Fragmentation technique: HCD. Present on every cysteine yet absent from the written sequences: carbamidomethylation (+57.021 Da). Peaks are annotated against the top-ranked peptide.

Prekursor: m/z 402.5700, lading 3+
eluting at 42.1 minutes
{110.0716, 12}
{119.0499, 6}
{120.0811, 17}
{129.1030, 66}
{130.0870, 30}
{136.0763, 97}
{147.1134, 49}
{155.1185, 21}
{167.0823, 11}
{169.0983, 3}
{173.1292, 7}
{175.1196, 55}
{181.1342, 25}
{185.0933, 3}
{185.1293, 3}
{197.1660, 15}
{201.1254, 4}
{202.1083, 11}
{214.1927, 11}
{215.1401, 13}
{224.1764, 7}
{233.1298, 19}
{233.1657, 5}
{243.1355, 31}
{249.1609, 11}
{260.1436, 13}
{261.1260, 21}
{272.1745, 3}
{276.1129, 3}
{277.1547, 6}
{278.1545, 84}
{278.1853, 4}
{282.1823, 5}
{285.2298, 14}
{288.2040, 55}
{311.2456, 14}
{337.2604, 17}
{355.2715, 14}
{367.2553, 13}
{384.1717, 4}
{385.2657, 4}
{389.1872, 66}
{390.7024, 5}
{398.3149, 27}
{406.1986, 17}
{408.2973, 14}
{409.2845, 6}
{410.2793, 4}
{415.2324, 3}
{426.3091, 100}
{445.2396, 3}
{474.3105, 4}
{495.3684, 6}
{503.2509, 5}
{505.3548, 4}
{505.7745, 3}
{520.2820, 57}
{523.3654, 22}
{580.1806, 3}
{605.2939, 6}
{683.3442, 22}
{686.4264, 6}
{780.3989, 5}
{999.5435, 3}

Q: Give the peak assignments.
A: 147.1134 (y1), 278.1545 (y2), 520.2820 (y4), 683.3442 (y5), 780.3989 (y6), 390.7024 (y6 2+), 355.2715 (b3), 426.3091 (b4), 523.3654 (b5), 686.4264 (b6), 129.1030 (y1-H2O), 130.0870 (y1-NH3), 260.1436 (y2-H2O), 261.1260 (y2-NH3), 389.1872 (y3-H2O), 503.2509 (y4-NH3), 224.1764 (b2-H2O), 337.2604 (b3-H2O), 408.2973 (b4-H2O), 409.2845 (b4-NH3), 505.3548 (b5-H2O), 214.1927 (a2), 398.3149 (a4), 495.3684 (a5), 169.0983 (internal-AP), 185.1293 (internal-LA), 215.1401 (internal-LE-CO), 243.1355 (internal-LE), 249.1609 (internal-YL-CO), 277.1547 (internal-YL), 282.1823 (internal-LAP), 406.1986 (internal-YLE), 136.0763 (imm Y)

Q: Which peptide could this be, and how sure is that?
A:
1. KILAPYLEMK [99%]

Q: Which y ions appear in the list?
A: y1, y2, y4, y5 and y6.

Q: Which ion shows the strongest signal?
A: m/z 426.3091 is labelled b4, which refers to the first 4 residues (KILA), charge 1+.